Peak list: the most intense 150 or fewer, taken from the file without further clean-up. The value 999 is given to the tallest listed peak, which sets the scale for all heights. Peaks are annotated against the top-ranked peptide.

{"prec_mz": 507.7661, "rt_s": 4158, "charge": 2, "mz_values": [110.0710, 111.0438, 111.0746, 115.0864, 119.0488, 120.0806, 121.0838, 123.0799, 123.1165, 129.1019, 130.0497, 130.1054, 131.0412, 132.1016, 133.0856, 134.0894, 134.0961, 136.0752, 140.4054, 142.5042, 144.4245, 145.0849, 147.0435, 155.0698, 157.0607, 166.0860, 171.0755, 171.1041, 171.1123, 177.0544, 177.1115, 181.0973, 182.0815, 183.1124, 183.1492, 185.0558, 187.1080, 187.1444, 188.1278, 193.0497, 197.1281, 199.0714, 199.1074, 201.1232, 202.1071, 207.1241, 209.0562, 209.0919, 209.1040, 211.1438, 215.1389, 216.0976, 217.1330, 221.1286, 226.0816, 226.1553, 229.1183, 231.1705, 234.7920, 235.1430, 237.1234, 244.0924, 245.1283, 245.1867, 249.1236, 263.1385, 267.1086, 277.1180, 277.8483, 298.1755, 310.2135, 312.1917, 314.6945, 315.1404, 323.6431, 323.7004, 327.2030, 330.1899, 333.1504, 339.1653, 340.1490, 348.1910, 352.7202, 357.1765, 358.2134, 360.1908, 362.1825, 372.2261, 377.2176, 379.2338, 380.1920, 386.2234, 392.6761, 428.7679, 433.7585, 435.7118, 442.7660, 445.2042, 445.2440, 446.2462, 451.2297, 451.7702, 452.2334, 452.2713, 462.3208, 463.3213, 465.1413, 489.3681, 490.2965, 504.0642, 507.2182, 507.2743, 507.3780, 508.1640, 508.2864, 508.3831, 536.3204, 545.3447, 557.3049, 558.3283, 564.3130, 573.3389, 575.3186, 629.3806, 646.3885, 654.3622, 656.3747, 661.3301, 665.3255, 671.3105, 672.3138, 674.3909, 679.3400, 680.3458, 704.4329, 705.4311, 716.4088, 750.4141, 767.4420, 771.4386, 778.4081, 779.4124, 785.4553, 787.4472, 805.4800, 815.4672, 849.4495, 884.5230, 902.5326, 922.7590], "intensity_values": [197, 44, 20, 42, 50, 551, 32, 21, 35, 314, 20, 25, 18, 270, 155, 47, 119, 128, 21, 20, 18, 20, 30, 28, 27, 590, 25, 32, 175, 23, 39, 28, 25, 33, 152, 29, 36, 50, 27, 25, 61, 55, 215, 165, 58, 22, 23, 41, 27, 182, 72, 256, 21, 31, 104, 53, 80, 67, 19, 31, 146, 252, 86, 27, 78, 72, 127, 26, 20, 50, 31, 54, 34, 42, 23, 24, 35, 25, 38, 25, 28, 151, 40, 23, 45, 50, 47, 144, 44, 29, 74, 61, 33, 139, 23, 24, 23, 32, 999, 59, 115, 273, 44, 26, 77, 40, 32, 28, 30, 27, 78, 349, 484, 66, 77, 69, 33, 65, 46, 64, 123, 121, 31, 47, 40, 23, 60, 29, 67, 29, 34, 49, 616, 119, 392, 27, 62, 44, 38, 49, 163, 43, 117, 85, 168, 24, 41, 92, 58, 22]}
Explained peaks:
| m/z | ion |
|---|---|
| 110.0710 | H immonium |
| 111.0746 | H immonium iso1 |
| 120.0806 | F immonium |
| 121.0838 | F immonium iso1 |
| 166.0860 | y(1) |
| 237.1234 | y(2) |
| 267.1086 | b(2) |
| 362.1825 | b(3)-H2O |
| 380.1920 | b(3) |
| 451.2297 | b(4) |
| 452.2334 | b(4) iso1 |
| 536.3204 | a(5) |
| 564.3130 | b(5) |
| 661.3301 | b(6)-H2O |
| 679.3400 | b(6) |
| 680.3458 | b(6) iso1 |
| 750.4141 | a(7) |
| 778.4081 | b(7) |
| 779.4124 | b(7) iso1 |
| 849.4495 | b(8) |
Leading candidate: HEIAIDVAF (99%)
PTMs: none
Chemical formula: C47H71N11O14
Error: -0.5 ppm
Share of listed intensity explained: 24%
Protein's organism: Homo sapiens
Observed mass: 1013.518 Da

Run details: The biological source of the sample is Homo sapiens. Experimental condition: strain: LP-1; material: cell line MHC class I immunopeptides; extract: 35% acetonitrile C18 elution. Protease: none. The fragmentation method was HCD, and the measurements were made on Q Exactive.